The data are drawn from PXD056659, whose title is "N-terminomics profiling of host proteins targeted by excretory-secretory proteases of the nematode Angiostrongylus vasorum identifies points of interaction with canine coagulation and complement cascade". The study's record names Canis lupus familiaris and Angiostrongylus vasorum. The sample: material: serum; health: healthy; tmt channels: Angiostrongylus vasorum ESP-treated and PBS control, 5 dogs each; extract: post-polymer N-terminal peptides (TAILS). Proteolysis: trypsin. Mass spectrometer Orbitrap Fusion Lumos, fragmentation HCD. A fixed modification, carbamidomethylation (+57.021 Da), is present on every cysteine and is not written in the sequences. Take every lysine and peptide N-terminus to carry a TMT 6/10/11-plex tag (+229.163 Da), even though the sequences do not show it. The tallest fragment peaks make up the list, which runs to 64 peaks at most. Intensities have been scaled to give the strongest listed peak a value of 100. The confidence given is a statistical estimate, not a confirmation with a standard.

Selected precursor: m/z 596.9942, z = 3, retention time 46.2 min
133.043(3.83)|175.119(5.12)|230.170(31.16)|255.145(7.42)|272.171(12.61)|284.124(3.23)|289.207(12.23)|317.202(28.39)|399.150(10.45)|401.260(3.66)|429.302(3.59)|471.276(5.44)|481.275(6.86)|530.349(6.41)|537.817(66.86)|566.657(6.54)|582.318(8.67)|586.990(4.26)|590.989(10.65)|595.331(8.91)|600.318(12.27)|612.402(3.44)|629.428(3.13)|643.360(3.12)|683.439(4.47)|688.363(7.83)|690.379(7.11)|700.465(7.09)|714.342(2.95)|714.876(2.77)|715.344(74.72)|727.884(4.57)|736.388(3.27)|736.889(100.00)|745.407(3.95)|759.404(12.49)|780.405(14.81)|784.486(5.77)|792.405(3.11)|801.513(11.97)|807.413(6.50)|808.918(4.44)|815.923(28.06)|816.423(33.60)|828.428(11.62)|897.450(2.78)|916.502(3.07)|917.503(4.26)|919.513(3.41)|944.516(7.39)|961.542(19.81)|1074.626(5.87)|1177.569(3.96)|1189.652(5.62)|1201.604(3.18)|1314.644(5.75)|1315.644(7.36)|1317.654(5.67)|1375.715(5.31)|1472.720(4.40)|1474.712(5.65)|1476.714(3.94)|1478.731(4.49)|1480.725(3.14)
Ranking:
1. SPGEDICTAKPR (confidence 99%)
Modifications: only the fixed ones | Formula: C70[13C]8H131N19[15N]2O24S | Precursor mass error: +0.1 ppm | Order not shown by the fragments: none
Annotated peaks: {"y(1)": 175.119, "y(2)": 272.171, "y(3)": 629.428, "y(4)": 700.465, "y(5)": 801.513, "y(5)++": 401.260, "y(6)": 961.542, "y(6)++": 481.275, "y(7)": 1074.626, "y(7)++": 537.817, "y(8)": 1189.652, "y(8)++": 595.331, "y(10)": 1375.715, "y(10)++": 688.363, "y(11)++": 736.889, "b(1)": 317.202, "b(3)": 471.276, "b(4)": 600.318, "b(5)": 715.344, "b(6)": 828.428, "b(10)++": 759.404, "y(2)-NH3": 255.145, "y(3)-NH3": 612.402, "y(4)-NH3": 683.439, "y(5)-NH3": 784.486, "y(6)-NH3": 944.516, "y(11)-H2O++": 727.884, "a(1)": 289.207, "prec-H2O+++": 590.989, "internal PGE": 284.124, "internal PGED": 399.150, "internal AK": 429.302, "internal TAK": 530.349, "internal CTAK": 690.379, "immonium C(cam)": 133.043, "intact tag": 230.170}